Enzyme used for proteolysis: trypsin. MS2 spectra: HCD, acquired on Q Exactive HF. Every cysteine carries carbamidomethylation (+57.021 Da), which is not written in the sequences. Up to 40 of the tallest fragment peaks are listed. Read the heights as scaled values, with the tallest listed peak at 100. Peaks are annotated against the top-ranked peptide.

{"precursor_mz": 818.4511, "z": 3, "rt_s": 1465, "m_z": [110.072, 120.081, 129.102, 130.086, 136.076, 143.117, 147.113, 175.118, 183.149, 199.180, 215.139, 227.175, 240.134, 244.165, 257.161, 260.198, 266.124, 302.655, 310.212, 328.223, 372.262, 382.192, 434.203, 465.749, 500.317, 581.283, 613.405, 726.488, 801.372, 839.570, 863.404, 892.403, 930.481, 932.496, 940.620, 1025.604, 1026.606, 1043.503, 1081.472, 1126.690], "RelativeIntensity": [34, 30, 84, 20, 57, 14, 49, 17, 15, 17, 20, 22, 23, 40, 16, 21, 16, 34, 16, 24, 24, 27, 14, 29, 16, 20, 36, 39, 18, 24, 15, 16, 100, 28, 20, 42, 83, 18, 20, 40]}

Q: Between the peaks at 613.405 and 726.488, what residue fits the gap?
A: The gap equals 113.083 and corresponds to leucine or isoleucine (L/I), which has a residue mass of 113.084.

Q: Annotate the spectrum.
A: 110.072 Imm-H, 129.102 y1-H2O+, 130.086 y1-NH3+, 136.076 Imm-Y, 147.113 y1+, 199.180 internal-LI-CO, 215.139 internal-TL, 227.175 internal-LI, 244.165 y2+, 257.161 internal-QK, 266.124 internal-HQ, 310.212 internal-TLI-H2O, 328.223 internal-TLI, 372.262 y3+, 382.192 b3+, 500.317 y4+, 581.283 b5+, 613.405 y5+, 726.488 y6+, 801.372 b7+, 839.570 y7+, 940.620 y8+, 1043.503 b9+, 1126.690 y10+

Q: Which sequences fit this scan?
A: LMHQAGYELGNLDATLILQKPK
Conf.: 0.99